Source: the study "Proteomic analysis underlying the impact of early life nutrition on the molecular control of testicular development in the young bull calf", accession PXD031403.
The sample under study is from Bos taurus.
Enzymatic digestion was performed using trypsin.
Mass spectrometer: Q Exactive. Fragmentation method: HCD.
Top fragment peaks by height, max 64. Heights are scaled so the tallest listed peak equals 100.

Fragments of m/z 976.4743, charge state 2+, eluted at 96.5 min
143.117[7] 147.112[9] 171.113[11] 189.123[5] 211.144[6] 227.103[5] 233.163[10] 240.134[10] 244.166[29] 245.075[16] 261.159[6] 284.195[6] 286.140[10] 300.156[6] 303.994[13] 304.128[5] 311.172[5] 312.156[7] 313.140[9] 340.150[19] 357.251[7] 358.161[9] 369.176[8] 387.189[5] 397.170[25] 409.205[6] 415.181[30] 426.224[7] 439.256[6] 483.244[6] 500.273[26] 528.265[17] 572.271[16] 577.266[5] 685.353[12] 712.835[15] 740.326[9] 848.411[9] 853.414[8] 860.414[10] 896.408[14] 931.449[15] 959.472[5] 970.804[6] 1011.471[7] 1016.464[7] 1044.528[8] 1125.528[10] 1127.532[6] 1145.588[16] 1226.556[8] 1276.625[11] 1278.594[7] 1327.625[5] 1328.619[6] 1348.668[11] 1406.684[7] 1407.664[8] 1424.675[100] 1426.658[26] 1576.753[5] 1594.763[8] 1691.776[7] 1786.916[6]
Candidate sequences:
  EDLGLPTTNYYIYFDK - secure, 99%
Modified residues: none
Error: +4.6 ppm
Share of listed intensity explained: 58%
Backbone bonds with an ion: 13 of 15
Observed mass: 1950.934 Da
Labelled peaks: 143.12 internal LG-CO, 147.11 y1, 171.11 internal LG, 211.14 internal LP, 245.08 b2, 284.20 internal LGL, 286.14 internal DLG, 300.16 internal PTT, 340.15 b3-H2O, 358.16 b3, 387.19 a4, 397.17 b4-H2O, 409.21 y3, 415.18 b4, 500.27 a5, 528.27 b5, 572.27 y4, 685.35 y5, 712.84 y11++, 740.33 internal PTTNYY, 848.41 y6, 1011.47 y7, 1125.53 y8, 1226.56 y9, 1327.63 y10, 1328.62 y10 M+1, 1406.68 y11-H2O, 1407.66 y11-NH3, 1424.68 y11, 1576.75 y13-H2O, 1594.76 y13